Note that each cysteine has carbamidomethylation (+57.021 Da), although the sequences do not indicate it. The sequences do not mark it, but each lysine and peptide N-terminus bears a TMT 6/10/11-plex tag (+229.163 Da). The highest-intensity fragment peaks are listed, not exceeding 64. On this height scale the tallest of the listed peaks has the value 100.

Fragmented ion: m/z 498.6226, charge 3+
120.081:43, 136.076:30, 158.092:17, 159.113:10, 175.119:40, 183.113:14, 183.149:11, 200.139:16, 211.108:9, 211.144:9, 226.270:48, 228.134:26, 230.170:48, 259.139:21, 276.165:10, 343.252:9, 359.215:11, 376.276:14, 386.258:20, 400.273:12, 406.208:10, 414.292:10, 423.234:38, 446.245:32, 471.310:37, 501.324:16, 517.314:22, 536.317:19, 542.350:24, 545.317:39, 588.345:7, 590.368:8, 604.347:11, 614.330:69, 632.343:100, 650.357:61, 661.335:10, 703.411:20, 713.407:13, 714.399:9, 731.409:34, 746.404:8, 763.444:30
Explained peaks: 175.12 y1+, 276.17 y2+, 423.23 y3+, 536.32 y4+, 650.36 y5+, 763.44 y6+, 359.22 b1+, 446.25 b2+, 545.32 b3+, 632.34 b4+, 731.41 b5+, 158.09 y1-NH3+, 259.14 y2-NH3+, 406.21 y3-NH3+, 614.33 b4-H2O+, 713.41 b5-H2O+, 517.31 a3+, 604.35 a4+, 200.14 int LN-CO, 228.13 int LN, 120.08 F immonium, 230.17 whole tag
Call: ESVSVLNLFTR 99%
Mass error: +0.5 ppm
Matched intensity: 68%
Cleavages seen: 10 of 10
Protein: Fizzy-related protein homolog (FZR1, Q9UM11)
Location: 484-494
Protein's organism: Homo sapiens
Residues whose order the peaks leave open: none

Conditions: Sample origin: Homo sapiens. Recorded for this sample: strain: SaOS-2; material: osteosarcoma cells; tmt mix: MST4 overexpression and empty vector control, three replicates each. The digestion used trypsin. Measured on Orbitrap Fusion (HCD).